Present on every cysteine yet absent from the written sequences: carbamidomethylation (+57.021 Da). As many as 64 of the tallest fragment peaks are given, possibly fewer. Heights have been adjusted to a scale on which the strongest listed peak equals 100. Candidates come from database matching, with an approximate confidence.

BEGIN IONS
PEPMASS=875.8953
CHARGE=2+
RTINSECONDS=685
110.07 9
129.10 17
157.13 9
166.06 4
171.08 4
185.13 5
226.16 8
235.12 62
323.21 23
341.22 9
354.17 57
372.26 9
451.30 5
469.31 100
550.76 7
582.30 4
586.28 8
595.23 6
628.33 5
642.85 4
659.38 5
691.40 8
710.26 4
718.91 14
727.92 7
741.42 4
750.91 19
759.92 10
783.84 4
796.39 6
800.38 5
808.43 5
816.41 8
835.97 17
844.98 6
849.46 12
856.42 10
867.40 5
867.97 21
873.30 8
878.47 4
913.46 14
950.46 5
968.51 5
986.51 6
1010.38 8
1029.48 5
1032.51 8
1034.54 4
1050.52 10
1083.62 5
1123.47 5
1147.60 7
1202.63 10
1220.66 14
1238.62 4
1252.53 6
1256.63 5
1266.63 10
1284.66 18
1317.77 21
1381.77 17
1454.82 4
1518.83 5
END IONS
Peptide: ALGEKELHYDCCQK, 90%
Elemental formula: C73H115N21O25S2 | Calculated mass: 1749.7814 Da | Share of listed intensity explained: 11% | Bond coverage: 6 of 13 | Order taken from the database: A1-L2, G3-E6, C11-K14
Fragment annotation:
y4: 595.23
y5: 710.26
y7: 1010.38
y8: 1123.47
y12²⁺: 783.84
b2: 185.13
b6: 628.33
b7: 741.42
b8: 878.47
y1-H2O: 129.10
a2: 157.13
Imm-H: 110.07

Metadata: The protein sample was treated with trypsin for digestion. Analysis was carried out on Orbitrap Exploris 480.